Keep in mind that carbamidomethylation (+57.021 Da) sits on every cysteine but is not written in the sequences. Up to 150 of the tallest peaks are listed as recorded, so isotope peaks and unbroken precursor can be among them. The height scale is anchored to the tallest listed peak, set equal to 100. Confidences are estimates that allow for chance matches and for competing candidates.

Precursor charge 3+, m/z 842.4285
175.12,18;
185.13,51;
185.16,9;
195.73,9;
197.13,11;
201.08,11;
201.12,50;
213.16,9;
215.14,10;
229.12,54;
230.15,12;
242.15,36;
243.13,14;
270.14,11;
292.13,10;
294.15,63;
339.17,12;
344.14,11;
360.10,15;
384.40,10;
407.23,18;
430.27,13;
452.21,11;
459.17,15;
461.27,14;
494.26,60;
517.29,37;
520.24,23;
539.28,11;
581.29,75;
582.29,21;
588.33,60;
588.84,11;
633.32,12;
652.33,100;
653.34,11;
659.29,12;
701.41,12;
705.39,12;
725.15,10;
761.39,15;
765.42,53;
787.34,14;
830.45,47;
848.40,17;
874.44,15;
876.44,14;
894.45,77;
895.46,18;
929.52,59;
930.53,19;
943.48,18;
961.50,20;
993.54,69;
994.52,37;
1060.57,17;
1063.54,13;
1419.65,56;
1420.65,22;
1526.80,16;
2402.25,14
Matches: {"ALGYDIGASLVEDDIVELASSLM[+15.9949]K": "confident, 99%"}
Calculated mass: 2524.2618 Da; Precursor mass error: +0.7 ppm; Source protein: Phosphoglycerate kinase (PGK2, Q9LLY5); Species: Phaeodactylum tricornutum; Order not fixed by the main ion series: A1-L2, Y4-D5, G7-A8, E12-D14, M23-K24
Matched peaks: y6+ 652.33, y8+ 894.45, y5+ 581.29, y9+ 993.54, y2+ 294.15, y6-CH4SO+ 588.33, y4+ 494.26, y9-CH4SO+ 929.52, b14+ 1419.65, internal DI 229.12, y7+ 765.42, b2+ 185.13, internal SL 201.12, y8-CH4SO+ 830.45, y19-H2O++ 994.52, b3+ 242.15, b5+ 520.24, b14+ 13C 1420.65, y5+ 13C 582.29, b10+ 961.50, y8+ 13C 895.46, y3+ 407.23, b10-H2O+ 943.48, b9+ 848.40, b11+ 1060.57, b8+ 761.39, internal VEDD 459.17, internal EDD 360.10, y16-NH3++ 874.44, internal EL 243.13, y8-H2O+ 876.44, y4-CH4SO+ 430.27, y2-CH4SO+ 230.15, b6+ 633.32, internal VED 344.14, y6+ 13C 653.34, internal EL-CO 215.14, internal LV-CO 185.16, internal LV 213.16

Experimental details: Sample: Phaeodactylum tricornutum. Conditions of this sample: material: cells. Enzymatic digestion was performed using trypsin. The spectra were recorded on Q Exactive Plus.